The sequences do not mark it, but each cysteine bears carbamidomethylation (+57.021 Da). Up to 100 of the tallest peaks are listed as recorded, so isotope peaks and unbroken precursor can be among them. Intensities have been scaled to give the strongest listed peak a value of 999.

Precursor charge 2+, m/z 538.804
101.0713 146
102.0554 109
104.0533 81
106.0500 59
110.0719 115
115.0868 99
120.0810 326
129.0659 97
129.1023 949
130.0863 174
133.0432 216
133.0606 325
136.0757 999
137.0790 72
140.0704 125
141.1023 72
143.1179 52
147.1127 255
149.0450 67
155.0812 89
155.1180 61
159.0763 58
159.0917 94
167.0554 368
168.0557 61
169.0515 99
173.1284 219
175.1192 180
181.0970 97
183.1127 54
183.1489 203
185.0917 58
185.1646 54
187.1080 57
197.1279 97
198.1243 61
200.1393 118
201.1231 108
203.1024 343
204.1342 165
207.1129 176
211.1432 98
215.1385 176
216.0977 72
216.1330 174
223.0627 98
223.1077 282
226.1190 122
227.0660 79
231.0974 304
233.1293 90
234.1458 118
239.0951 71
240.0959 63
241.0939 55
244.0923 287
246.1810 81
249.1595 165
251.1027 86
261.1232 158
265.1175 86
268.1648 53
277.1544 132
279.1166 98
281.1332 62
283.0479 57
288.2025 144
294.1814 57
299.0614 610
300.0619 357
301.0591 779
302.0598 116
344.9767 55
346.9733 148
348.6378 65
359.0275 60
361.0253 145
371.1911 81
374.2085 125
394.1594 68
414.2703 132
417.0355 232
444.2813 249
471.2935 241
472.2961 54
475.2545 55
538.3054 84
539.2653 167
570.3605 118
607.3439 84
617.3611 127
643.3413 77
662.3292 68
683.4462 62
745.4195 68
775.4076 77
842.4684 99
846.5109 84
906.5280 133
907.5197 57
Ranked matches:
1. TEYLVGPIGK - 0.95
Mods: none; Measured neutral mass: 1075.593 Da; Cleavage: one end was not made by the enzyme; Order taken from the database: T1-E2, P7-I8
Assigned peaks:
147.1127: y1+
204.1342: y2+
414.2703: y4+
471.2935: y5+
570.3605: y6+
683.4462: y7+
846.5109: y8+
231.0974: b2+
394.1594: b3+
129.1023: y1-H2O+
130.0863: y1-NH3+
187.1080: y2-NH3+
203.1024: a2+
268.1648: GPI internal
102.0554: immonium E
136.0757: immonium Y
137.0790: immonium Y 13C
472.2961: y5+ 13C

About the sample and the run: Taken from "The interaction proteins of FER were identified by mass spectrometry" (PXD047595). Source organism: Arabidopsis thaliana. The sample: genotype: FER-GFP transgenic; treatment: FER-GFP pull-down. Cleaved with trypsin. Data were collected with HCD fragmentation on Q Exactive Plus.